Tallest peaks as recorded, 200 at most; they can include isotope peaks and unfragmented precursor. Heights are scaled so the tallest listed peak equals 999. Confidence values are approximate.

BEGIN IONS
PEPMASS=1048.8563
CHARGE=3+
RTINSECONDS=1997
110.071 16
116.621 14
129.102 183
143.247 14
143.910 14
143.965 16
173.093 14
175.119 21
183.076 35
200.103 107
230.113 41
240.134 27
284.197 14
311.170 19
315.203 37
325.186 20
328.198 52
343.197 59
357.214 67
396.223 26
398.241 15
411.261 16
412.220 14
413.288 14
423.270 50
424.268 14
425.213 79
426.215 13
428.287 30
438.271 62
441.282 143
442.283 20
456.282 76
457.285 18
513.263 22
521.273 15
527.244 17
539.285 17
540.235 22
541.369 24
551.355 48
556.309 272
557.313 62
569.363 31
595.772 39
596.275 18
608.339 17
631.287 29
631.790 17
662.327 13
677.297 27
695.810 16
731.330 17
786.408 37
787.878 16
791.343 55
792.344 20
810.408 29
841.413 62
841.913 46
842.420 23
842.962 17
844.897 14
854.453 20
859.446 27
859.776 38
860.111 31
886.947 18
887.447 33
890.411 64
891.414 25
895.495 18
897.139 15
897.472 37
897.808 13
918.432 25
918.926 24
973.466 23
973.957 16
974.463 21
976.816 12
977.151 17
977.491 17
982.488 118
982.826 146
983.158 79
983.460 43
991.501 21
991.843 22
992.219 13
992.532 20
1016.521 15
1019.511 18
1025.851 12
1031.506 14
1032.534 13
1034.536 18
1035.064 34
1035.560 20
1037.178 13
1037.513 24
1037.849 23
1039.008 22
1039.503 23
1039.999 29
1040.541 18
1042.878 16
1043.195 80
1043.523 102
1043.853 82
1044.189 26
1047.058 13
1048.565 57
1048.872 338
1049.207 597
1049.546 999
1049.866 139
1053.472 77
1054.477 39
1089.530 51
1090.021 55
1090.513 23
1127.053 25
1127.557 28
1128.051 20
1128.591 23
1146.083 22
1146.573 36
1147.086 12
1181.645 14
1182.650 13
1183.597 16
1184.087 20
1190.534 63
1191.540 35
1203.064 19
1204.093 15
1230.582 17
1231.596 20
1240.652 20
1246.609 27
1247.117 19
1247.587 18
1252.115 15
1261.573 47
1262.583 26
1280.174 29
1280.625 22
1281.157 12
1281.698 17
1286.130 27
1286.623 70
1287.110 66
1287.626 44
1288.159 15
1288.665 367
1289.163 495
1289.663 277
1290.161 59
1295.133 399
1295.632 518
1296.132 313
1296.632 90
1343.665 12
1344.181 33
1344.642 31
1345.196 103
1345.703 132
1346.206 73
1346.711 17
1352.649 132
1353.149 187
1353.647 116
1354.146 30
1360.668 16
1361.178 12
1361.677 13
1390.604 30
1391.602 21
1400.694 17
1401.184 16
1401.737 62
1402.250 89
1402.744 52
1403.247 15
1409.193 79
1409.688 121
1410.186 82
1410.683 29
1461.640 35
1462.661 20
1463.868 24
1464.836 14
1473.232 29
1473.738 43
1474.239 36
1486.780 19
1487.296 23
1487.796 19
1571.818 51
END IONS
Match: AQKLDPSNLTIQFNLAEAHYVNHDYSR 99%
Theoretical neutral mass: 3143.5425 Da; Precursor error: +1.5 ppm; Explained intensity: 46%; Backbone bonds with an ion: 24 of 26; From protein: TPR repeat-containing protein (Amuc_0316, B2UMV2); Protein positions: 107-133; Organism: Akkermansia muciniphila; Neutral mass: 3143.547 Da; Order not fixed by the main ion series: A1-Q2, Y25-S26
Peak assignments: 110.071: H immonium | 175.119: y1 | 183.076: b2-NH3 | 200.103: b2 | 311.170: b3-NH3 | 325.186: internal-TIQ-H2O | 328.198: b3 | 343.197: internal-TIQ | 357.214: internal-KLD | 412.220: internal-PSNL | 413.288: a4 | 423.270: b4-H2O | 425.213: y3 | 426.215: y3 iso1 | 441.282: b4 | 442.283: b4 iso1 | 456.282: internal-LTIQ | 457.285: internal-LTIQ iso1 | 513.263: internal-PSNLT | 527.244: y8 2+ | 539.285: b5-NH3 | 540.235: y4 | 556.309: b5 | 557.313: b5 iso1 | 595.772: y9 2+ | 596.275: y9 2+ iso1 | 631.287: y10 2+ | 631.790: y10 2+ iso1 | 677.297: y5 | 695.810: y11 2+ | 731.330: y12 2+ | 787.878: y13 2+ | 791.343: y6 | 792.344: y6 iso1 | 844.897: y14 2+ | 854.453: b8 | 890.411: y7 | 891.414: y7 iso1 | 918.432: y15 2+ | 918.926: y15 2+ iso1 | 973.466: y16-H2O 2+ | 982.488: y25 3+ | 982.826: y25 3+ iso1 | 983.158: y25 3+ iso2 | 1039.008: y17 2+ | 1039.503: y17 2+ iso1 | 1039.999: y17 2+ iso2 | 1043.195: prec-NH3 3+ | 1043.523: prec-NH3 3+ iso1 | 1043.853: prec-NH3 3+ iso2 | 1044.189: prec-NH3 3+ iso3 | 1053.472: y8 | 1054.477: y8 iso1 | 1089.530: y18 2+ | 1146.083: y19 2+ | 1181.645: b11 | 1182.650: b11 iso1 | 1190.534: y9 | 1191.540: y9 iso1 | 1203.064: y20 2+ | 1246.609: y21 2+ | 1247.117: y21 2+ iso1 | 1261.573: y10 | 1262.583: y10 iso1 | 1286.130: y22-H2O 2+ | 1286.623: y22-NH3 2+ | 1295.133: y22 2+ | 1295.632: y22 2+ iso1 | 1296.132: y22 2+ iso2 | 1296.632: y22 2+ iso3 | 1352.649: y23 2+ | 1353.149: y23 2+ iso1 | 1353.647: y23 2+ iso2 | 1354.146: y23 2+ iso3 | 1360.668: b24 2+ | 1361.178: b24 2+ iso1 | 1361.677: b24 2+ iso2 | 1390.604: y11 | 1391.602: y11 iso1 | 1400.694: y24-NH3 2+ | 1401.184: y24-NH3 2+ iso1 | 1409.193: y24 2+ | 1409.688: y24 2+ iso1 | 1410.186: y24 2+ iso2 | 1410.683: y24 2+ iso3 | 1461.640: y12 | 1473.232: y25 2+ | 1473.738: y25 2+ iso1 | 1474.239: y25 2+ iso2

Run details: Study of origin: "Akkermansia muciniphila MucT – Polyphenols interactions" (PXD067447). The material is from Akkermansia muciniphila ATCC BAA-835. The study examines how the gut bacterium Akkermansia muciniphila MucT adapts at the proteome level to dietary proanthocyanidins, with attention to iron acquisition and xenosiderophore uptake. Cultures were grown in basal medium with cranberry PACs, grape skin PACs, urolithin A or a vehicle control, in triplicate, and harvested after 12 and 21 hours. Experimental condition: strain: MucT (ATCC BAA-835); material: cells; medium: basal medium; treatment: vehicle control; time: 21 h. Proteins were cut into peptides with trypsin. Measured on Orbitrap Exploris 480 (HCD).